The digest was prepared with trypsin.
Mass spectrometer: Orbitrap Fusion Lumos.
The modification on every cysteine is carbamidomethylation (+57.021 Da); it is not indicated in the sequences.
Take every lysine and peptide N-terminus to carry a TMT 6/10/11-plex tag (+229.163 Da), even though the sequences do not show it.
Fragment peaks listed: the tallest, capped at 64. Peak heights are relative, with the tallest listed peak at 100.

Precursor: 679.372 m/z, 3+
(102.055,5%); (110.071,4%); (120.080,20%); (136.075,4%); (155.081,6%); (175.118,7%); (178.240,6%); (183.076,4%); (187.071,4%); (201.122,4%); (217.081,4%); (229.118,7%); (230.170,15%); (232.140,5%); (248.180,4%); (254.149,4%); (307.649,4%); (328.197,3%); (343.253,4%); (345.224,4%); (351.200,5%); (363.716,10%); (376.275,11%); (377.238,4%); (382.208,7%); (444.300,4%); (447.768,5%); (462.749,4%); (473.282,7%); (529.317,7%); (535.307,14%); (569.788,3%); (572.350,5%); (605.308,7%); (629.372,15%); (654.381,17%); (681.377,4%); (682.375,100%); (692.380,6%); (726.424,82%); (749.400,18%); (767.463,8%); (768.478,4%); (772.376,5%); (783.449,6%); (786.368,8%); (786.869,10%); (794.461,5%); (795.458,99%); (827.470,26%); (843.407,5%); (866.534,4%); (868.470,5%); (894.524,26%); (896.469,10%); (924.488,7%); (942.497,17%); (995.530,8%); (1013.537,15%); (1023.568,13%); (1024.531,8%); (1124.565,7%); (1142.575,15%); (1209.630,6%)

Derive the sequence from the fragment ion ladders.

Taking the precursor at m/z 679.372 with its charge of 3+, we get a neutral mass of 2035.094 Da.

y ions in order from the C-terminus, measured from water plus a proton (19.018):
y1 175.118: +156.100 = R
y2 232.140: +57.022 = G
y3 345.224: +113.084 = L/I
y4 473.282: +128.058 = Q
y5 572.350: +99.068 = V
y6 629.372: +57.022 = G
y7 726.424: +97.052 = P
y8 827.470: +101.046 = T
y9 942.497: +115.027 = D
y10 1013.537: +71.040 = A
y11 1142.575: +129.038 = E
Step from the last y ion to MH+: 893.53 = residues not identified by this step

Here is the b series, read from the N-terminus and starting from a proton (1.007):
b1 377.238: +376.231 = F with the terminal +229.16
b3 535.307: +158.069 = a gap that could be A + S, or G + T
b4 682.375: +147.068 = F
b5 795.458: +113.083 = L/I
b6 894.524: +99.066 = V
b7 1023.568: +129.044 = E
b? 1209.630: +186.062 = a gap that could be W, or A + D, or E + G

Combined: F[158.069]FLVEADTPGVQLGR. These steps give only the mass of each gap. Leu and Ile weigh the same, so both are written L.

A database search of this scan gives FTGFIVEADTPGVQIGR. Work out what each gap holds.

158.069 = TG (calculated 158.069)
The whole peptide comes to 2035.094 Da, against 2035.094 measured.

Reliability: 0.99
What each peak is: E immonium = 102.06, F immonium = 120.08, int(PG) = 155.08, y1 = 175.12, int(AD) = 187.07, int(VE-CO) = 201.12, int(DT) = 217.08, int(VE) = 229.12, intact tag = 230.17, y2 = 232.14, int(PGV) = 254.15, y3-NH3 = 328.20, y3 = 345.22, y7^2 = 363.72, b1 = 377.24, int(PGVQ) = 382.21, y9-H2O^2 = 462.75, y4 = 473.28, b3 = 535.31, y5 = 572.35, y6 = 629.37, a4 = 654.38, b4 = 682.38, y7 = 726.42, a5 = 767.46, b5 = 795.46, y8 = 827.47, a6 = 866.53, b6 = 894.52, y9-H2O = 924.49, y9 = 942.50, y10-H2O = 995.53, y10 = 1013.54, b7 = 1023.57, y11-H2O = 1124.57, y11 = 1142.58, b9 = 1209.63